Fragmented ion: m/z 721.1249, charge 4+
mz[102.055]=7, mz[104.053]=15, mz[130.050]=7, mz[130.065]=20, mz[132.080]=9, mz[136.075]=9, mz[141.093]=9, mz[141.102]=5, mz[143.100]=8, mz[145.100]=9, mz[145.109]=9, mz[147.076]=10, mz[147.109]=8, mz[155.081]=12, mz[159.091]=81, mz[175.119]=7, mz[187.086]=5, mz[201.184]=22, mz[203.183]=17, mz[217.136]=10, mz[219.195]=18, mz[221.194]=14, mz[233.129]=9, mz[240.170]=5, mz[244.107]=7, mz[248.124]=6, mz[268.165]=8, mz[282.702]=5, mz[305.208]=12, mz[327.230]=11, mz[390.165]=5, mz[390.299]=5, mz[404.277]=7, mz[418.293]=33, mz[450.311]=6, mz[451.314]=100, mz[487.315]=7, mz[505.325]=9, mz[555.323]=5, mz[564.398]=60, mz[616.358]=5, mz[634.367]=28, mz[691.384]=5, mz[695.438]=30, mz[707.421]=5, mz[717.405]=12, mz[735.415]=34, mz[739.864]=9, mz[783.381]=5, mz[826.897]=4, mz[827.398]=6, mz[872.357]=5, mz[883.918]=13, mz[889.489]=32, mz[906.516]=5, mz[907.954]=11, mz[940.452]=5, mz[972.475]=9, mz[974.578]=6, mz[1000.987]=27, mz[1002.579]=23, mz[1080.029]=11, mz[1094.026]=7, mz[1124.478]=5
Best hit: [+304.2054]-LSETPGLINSSPYEEGWMIK[+304.2054] with a sodium ion in place of a proton (+21.982 Da); the site is not settled
Posterior probability: 0.90
Protein: Glycine cleavage system H protein (LOC543355, A0A3B6NSE8)
Measured neutral mass: 2880.470 Da
Assigned peaks: E immonium (102.055) | M immonium (104.053) | Y immonium (136.075) | internal-PG (155.081) | W immonium (159.091) | internal-GW (244.107) | internal-PGL (268.165) | y2^2 (282.702) | intact tag (305.208) | a1 (390.299) | b1 (418.293) | y1 (451.314) | b2-18 (487.315) | b2 (505.325) | y2 (564.398) | b3-18 (616.358) | b3 (634.367) | y3 (695.438) | a4 (707.421) | b4-18 (717.405) | b4 (735.415) | y9^2 (739.864) | y10^2 (783.381) | y11^2 (826.897) | y11^2 isotope (827.398) | y12^2 (883.918) | b6 (889.489) | y13^2 (940.452) | a7 (974.578) | b7 (1002.579)

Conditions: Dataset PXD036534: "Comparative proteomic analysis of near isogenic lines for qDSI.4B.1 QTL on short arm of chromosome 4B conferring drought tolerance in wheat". Source species: Triticum aestivum. Recorded for this sample: strain: near-isogenic line pair qDSI.4B.1-8; material: flag leaf; time: 7 days after anthesis; fraction: 8. Proteins were subjected to digestion with trypsin. MS/MS acquired on Q Exactive HF.